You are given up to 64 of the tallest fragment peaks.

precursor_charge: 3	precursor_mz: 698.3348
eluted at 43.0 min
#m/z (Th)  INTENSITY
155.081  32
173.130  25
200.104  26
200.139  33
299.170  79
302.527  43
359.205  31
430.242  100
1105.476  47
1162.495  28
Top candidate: QAVPASIYTGPSSDSSDAPSR
Chance of being right: 90%
Modifications: none | Monoisotopic mass: 2091.9709 Da | Error: +5.6 ppm
Marked peaks: 359.205: y(3), 430.242: y(4), 1105.476: y(11), 1162.495: y(12), 200.104: b(2), 299.170: b(3), 155.081: internal GP

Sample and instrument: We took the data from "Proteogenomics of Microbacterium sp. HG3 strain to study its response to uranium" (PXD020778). The sample was sourced from Microbacterium sp. Sample conditions: strain: HG3. Proteolysis: trypsin. The data come from Q Exactive HF.